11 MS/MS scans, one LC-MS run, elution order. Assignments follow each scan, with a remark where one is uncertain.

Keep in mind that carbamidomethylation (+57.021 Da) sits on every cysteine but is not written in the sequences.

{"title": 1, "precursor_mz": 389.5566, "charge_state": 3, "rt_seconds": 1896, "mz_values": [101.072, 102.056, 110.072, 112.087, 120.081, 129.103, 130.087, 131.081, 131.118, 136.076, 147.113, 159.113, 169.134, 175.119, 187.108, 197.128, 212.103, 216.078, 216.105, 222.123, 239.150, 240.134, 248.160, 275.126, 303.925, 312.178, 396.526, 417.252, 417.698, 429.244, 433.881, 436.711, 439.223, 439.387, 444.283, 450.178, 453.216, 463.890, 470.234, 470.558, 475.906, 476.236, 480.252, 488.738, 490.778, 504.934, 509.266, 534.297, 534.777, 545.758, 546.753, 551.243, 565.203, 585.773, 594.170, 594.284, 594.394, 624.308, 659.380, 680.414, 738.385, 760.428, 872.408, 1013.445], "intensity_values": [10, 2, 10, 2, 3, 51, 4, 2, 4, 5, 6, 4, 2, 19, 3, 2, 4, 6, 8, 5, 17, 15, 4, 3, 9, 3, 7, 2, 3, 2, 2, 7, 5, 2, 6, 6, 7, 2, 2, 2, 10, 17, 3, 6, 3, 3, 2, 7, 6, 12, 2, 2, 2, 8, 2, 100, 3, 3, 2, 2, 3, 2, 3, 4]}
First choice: VSATQHVPVTK (90%)
Fragment matches: 147.113 = y1; 248.160 = y2; 444.283 = y4; 680.414 = y6; 490.778 = y9^2+; 534.297 = y10^2+; 187.108 = b2; 624.308 = b6; 129.103 = y1-18; 130.087 = y1-17; 240.134 = b3-18; 159.113 = a2; 101.072 = Imm-Q; 110.072 = Imm-H

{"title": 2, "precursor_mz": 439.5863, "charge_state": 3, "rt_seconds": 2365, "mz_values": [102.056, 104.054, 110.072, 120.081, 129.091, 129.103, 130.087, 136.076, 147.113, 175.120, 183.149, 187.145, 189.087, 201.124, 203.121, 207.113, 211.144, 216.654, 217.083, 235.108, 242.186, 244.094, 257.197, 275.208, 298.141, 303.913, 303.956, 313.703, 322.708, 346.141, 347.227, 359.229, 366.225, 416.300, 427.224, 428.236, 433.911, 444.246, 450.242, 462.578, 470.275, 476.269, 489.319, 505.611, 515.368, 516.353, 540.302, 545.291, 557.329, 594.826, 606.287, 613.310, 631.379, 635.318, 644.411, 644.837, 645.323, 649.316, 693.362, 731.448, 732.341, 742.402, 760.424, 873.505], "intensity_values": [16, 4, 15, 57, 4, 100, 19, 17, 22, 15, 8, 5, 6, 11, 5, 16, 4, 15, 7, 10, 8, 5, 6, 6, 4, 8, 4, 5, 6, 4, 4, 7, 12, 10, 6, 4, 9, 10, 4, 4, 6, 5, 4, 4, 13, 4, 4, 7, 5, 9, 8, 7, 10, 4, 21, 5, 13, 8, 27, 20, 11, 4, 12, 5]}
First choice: KVSEIEDQLKK (99%)
Fragment matches: 147.113 = y1; 275.208 = y2; 516.353 = y4; 631.379 = y5; 760.424 = y6; 873.505 = y7; 545.291 = y9^2+; 594.826 = y10^2+; 444.246 = b4; 557.329 = b5; 129.103 = y1-18; 130.087 = y1-17; 257.197 = y2-18; 742.402 = y6-18; 211.144 = b2-17; 427.224 = b4-17; 540.302 = b5-17; 433.911 = precursor-17^3+; 102.056 = Imm-E

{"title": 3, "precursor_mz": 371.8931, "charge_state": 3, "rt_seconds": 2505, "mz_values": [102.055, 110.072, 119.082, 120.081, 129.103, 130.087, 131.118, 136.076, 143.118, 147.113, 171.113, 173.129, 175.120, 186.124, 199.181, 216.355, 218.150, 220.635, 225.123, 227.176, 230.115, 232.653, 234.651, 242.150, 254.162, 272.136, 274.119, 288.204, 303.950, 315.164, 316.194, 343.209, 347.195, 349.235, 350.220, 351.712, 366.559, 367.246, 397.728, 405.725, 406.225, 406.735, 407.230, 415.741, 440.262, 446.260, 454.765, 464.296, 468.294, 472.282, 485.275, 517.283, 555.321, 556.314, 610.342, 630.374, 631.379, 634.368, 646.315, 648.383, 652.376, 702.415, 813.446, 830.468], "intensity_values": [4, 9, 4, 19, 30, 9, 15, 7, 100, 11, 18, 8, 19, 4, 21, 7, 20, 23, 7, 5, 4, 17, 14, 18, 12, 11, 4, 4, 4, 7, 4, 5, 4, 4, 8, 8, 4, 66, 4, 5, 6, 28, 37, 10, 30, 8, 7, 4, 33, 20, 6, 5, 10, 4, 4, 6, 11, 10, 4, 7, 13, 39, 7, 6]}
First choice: GLIQAGKVEAK (99%)
Fragment matches: 147.113 = y1; 218.150 = y2; 347.195 = y3; 446.260 = y4; 631.379 = y6; 316.194 = y6^2+; 702.415 = y7; 351.712 = y7^2+; 830.468 = y8; 415.741 = y8^2+; 472.282 = y9^2+; 171.113 = b2; 129.103 = y1-18; 130.087 = y1-17; 813.446 = y8-17; 406.735 = y8-18^2+; 407.230 = y8-17^2+; 143.118 = a2; 102.055 = Imm-E

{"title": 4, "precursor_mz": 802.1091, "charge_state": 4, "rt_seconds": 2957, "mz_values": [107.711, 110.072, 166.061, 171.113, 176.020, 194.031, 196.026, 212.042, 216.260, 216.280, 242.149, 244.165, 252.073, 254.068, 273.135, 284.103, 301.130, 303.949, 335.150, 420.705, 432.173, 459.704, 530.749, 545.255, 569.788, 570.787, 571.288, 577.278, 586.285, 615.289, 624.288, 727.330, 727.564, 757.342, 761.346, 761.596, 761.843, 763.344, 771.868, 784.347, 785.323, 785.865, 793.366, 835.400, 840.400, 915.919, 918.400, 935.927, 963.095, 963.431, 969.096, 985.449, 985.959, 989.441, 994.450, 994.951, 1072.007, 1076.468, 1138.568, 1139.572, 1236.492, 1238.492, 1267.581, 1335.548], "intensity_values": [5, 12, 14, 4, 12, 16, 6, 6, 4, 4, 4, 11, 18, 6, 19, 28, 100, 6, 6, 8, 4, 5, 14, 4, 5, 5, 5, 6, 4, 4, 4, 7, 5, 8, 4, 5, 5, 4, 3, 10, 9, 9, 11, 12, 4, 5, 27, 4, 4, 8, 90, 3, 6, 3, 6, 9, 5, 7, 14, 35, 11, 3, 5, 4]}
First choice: YHPTKENGGDRETFTHVCSAPEDIECR (90%)
Fragment matches: 335.150 = y2; 577.278 = y4; 918.400 = y7; 459.704 = y7^2+; 989.441 = y8; 1076.468 = y9; 1236.492 = y10; 969.096 = y25^3+; 761.346 = y26^4+; 301.130 = b2; 935.927 = b16^2+; 624.288 = b16^3+; 763.344 = b20^3+; 273.135 = a2; 110.072 = Imm-H; 761.596 = y26^4+ isotope; 761.843 = y26^4+ 2nd isotope

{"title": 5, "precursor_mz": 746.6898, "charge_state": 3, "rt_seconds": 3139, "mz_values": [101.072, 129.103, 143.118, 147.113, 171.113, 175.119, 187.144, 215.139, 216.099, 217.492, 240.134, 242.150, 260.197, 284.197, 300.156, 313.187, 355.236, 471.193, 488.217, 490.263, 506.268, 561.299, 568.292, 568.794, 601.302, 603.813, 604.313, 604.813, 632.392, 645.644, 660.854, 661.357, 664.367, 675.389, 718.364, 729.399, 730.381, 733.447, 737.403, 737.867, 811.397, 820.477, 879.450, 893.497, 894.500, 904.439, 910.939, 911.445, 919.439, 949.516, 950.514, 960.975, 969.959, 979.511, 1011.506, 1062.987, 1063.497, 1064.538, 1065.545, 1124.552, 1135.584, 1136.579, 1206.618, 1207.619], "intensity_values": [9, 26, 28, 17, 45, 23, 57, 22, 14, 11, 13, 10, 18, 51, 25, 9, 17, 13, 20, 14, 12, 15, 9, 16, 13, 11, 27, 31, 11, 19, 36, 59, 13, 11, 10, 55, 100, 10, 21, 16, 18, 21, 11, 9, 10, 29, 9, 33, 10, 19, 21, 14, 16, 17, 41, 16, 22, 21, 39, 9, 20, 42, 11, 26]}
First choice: LGEMWNNTAADDKQPYEKK (90%)
Fragment matches: 147.113 = y1; 664.367 = y5; 811.397 = y14^2+; 904.439 = y15^2+; 969.959 = y16^2+; 1062.987 = y18^2+; 171.113 = b2; 300.156 = b3; 129.103 = y1-18; 143.118 = a2; 101.072 = Imm-Q; 1063.497 = y18^2+ isotope

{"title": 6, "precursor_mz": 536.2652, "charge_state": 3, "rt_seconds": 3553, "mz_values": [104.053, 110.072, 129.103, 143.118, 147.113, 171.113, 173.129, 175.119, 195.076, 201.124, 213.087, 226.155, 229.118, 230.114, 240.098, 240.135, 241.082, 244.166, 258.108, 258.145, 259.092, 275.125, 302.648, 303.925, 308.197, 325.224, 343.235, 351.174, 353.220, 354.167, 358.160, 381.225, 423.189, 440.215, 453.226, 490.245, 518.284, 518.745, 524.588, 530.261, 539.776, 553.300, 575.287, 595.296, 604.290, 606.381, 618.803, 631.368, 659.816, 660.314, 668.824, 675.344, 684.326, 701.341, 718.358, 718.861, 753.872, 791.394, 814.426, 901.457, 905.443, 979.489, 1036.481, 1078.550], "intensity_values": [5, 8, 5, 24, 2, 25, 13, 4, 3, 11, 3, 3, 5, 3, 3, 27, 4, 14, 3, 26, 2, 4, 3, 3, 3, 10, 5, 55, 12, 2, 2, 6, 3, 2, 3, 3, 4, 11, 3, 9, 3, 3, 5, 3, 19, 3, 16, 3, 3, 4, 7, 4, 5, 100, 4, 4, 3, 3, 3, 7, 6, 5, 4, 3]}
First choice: QEISIMNCLHHPK (99%)
Fragment matches: 147.113 = y1; 244.166 = y2; 381.225 = y3; 518.284 = y4; 631.368 = y5; 791.394 = y6; 905.443 = y7; 453.226 = y7^2+; 1036.481 = y8; 518.745 = y8^2+; 575.287 = y9^2+; 618.803 = y10^2+; 675.344 = y11^2+; 258.108 = b2; 129.103 = y1-18; 226.155 = y2-18; 240.098 = b2-18; 241.082 = b2-17; 354.167 = b3-17; 440.215 = b4-18; 553.300 = b5-18; 230.114 = a2; 530.261 = precursor-18^3+; 104.053 = Imm-M; 110.072 = Imm-H
Further peaks fit a co-eluting peptide: GLSLPPACTR/2 at m/z 536.29, with 171.113 = b2; 175.119 = y1; 258.145 = b3; 604.290 = y5; 701.341 = y6; 814.426 = y7; 901.457 = y8

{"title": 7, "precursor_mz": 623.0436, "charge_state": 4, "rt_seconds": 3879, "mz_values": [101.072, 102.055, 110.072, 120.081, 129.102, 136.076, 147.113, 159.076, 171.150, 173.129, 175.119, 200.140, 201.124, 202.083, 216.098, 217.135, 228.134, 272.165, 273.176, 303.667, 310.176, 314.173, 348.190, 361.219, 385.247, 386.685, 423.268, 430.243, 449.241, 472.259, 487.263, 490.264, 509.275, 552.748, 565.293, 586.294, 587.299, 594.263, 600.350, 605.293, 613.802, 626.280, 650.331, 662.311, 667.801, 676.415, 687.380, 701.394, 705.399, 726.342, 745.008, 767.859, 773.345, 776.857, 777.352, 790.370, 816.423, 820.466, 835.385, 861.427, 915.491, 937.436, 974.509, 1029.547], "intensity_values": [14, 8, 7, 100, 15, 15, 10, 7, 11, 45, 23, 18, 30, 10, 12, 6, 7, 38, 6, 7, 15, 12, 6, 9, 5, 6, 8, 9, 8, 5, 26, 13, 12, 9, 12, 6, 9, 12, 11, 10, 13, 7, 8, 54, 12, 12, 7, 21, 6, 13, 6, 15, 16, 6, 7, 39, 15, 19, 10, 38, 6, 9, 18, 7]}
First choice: SLFPGHPHSAYEQTFQGDESVR (90%)
Fragment matches: 175.119 = y1; 361.219 = y3; 490.264 = y4; 605.293 = y5; 662.311 = y6; 790.370 = y7; 937.436 = y8; 201.124 = b2; 348.190 = b3; 726.342 = b13^2+; 776.857 = b14^2+; 773.345 = y7-17; 386.685 = y7-18^2+; 767.859 = b14-18^2+; 173.129 = a2; 159.076 = int SA; 101.072 = Imm-Q; 102.055 = Imm-E; 110.072 = Imm-H; 120.081 = Imm-F; 136.076 = Imm-Y

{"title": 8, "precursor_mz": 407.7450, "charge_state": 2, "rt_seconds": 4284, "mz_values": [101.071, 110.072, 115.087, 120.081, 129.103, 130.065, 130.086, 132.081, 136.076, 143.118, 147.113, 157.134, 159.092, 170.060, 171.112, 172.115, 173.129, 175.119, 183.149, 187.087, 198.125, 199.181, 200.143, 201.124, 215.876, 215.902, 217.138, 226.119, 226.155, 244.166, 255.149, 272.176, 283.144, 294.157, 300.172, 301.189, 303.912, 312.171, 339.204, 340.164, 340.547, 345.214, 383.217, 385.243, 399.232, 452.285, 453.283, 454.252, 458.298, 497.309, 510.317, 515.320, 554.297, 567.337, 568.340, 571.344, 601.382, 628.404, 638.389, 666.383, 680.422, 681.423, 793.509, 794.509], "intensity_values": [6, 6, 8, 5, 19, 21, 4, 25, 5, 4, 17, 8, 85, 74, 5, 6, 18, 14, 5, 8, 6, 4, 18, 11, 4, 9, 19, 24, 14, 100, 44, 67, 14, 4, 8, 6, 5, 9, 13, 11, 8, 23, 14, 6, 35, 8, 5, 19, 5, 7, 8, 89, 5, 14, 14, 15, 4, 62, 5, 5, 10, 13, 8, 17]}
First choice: WLGITPK (99%)
Fragment matches: 147.113 = y1; 244.166 = y2; 345.214 = y3; 458.298 = y4; 515.320 = y5; 628.404 = y6; 300.172 = b2; 129.103 = y1-18; 130.086 = y1-17; 226.155 = y2-18; 497.309 = y5-18; 272.176 = a2; 399.232 = precursor-17^2+; 143.118 = int LG-28; 171.112 = int LG; 385.243 = int LGIT; 159.092 = Imm-W
Further peaks fit a co-eluting peptide: ISPQLLLAAHR/3 at m/z 406.92, with 175.119 = y1; 201.124 = b2; 383.217 = y3; 454.252 = y4; 567.337 = y5; 680.422 = y6; 793.509 = y7

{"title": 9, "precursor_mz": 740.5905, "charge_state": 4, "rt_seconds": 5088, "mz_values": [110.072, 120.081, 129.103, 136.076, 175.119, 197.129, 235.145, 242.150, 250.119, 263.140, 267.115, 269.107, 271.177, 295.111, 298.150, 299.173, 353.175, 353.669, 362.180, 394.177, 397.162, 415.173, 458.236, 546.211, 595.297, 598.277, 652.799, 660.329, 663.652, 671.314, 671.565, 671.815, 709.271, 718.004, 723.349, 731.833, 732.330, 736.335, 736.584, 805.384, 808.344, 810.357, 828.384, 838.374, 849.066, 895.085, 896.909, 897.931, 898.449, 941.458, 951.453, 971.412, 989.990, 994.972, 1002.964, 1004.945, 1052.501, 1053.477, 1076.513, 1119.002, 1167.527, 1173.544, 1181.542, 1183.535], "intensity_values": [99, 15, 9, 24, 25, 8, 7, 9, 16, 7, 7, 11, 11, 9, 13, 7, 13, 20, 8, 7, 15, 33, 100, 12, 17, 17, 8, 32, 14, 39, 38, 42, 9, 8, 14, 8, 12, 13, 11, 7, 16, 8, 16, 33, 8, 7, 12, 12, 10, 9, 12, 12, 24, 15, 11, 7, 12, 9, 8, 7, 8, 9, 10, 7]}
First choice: NYHMYVYPVHWQFNELDQHPADR (99%)
Fragment matches: 175.119 = y1; 458.236 = y4; 595.297 = y5; 298.150 = y5^2+; 723.349 = y6; 362.180 = y6^2+; 838.374 = y7; 951.453 = y8; 671.314 = y11^2+; 828.384 = y13^2+; 896.909 = y14^2+; 598.277 = y14^3+; 994.972 = y16^2+; 663.652 = y16^3+; 1076.513 = y17^2+; 718.004 = y17^3+; 805.384 = y19^3+; 849.066 = y20^3+; 415.173 = b3; 546.211 = b4; 709.271 = b5; 808.344 = b6; 971.412 = b7; 1167.527 = b9; 652.799 = b10^2+; 1004.945 = b15^2+; 1119.002 = b17^2+; 353.175 = y6-18^2+; 353.669 = y6-17^2+; 397.162 = b3-18; 250.119 = a2; 736.335 = precursor-17^4+; 197.129 = int PV; 235.145 = int YV-28; 263.140 = int YV; 267.115 = int MY-28; 269.107 = int HM; 295.111 = int MY; 394.177 = int MYV; 110.072 = Imm-H; 120.081 = Imm-F; 136.076 = Imm-Y; 671.815 = y11^2+ isotope; 736.584 = precursor-17^4+ isotope

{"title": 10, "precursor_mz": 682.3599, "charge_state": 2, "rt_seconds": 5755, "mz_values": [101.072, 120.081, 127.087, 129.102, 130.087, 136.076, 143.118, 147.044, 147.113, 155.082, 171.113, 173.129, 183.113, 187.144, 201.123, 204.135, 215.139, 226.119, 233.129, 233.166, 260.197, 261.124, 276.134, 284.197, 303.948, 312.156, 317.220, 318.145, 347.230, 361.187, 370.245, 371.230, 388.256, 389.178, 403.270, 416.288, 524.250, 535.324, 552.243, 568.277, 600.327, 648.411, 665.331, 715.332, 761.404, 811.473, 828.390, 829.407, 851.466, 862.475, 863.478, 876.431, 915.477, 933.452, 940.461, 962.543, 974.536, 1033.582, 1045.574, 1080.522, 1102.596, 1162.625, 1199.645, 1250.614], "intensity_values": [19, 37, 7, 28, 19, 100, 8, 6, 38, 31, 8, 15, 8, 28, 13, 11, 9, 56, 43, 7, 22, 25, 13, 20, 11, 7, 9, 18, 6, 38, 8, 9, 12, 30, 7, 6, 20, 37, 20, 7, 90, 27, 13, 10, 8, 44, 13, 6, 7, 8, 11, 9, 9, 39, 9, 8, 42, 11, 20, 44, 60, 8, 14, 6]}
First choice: LGIFGDTEDVLGK (99%)
Fragment matches: 147.113 = y1; 204.135 = y2; 317.220 = y3; 416.288 = y4; 761.404 = y7; 876.431 = y8; 933.452 = y9; 1080.522 = y10; 171.113 = b2; 284.197 = b3; 129.102 = y1-18; 130.087 = y1-17; 143.118 = a2; 120.081 = Imm-F
Further peaks fit a co-eluting peptide: YPGAYYIFQIK/2 at m/z 681.86, with 260.197 = y2; 261.124 = b2; 318.145 = b3; 388.256 = y3; 535.324 = y4; 552.243 = b5; 648.411 = y5; 811.473 = y6; 828.390 = b7; 974.536 = y7; 1045.574 = y8; 1102.596 = y9; 1199.645 = y10

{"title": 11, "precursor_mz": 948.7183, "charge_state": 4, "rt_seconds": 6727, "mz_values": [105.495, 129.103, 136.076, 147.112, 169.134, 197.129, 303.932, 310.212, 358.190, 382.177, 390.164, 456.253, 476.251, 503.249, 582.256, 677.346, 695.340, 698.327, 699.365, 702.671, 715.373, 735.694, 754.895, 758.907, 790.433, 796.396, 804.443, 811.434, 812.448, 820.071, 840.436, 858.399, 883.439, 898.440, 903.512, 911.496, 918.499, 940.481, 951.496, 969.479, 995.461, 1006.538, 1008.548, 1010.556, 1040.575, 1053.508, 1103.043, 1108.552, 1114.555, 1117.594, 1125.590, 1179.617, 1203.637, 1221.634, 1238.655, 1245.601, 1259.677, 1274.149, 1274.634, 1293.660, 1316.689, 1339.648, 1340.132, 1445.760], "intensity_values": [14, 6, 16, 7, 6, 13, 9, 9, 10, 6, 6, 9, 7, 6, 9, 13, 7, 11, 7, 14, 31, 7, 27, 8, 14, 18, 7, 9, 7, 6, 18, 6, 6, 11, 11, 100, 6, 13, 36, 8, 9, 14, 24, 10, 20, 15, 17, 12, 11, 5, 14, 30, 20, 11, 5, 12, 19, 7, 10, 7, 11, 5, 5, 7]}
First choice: ELEKDLIDRHGEEVTPEDVLSAAMYPDVFAQFK (60%) or anything else (40%)
Fragment matches: 147.112 = y1; 951.496 = y8; 476.251 = y8^2+; 1114.555 = y9; 1245.601 = y10; 1053.508 = b18^2+; 702.671 = b18^3+; 1103.043 = b19^2+; 735.694 = b19^3+; 1274.149 = b23^2+; 1339.648 = b24^2+; 129.103 = y1-18; 136.076 = Imm-Y

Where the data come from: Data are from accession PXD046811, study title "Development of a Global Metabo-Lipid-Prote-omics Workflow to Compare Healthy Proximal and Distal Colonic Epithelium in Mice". The sample material stems from Mus musculus. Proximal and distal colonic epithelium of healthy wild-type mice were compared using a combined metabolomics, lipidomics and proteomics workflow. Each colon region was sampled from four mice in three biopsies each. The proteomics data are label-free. Conditions of this sample: genotype: wild type; health: healthy. Enzyme used for proteolysis: trypsin. Fragmentation: HCD; instrument: Q Exactive HF-X.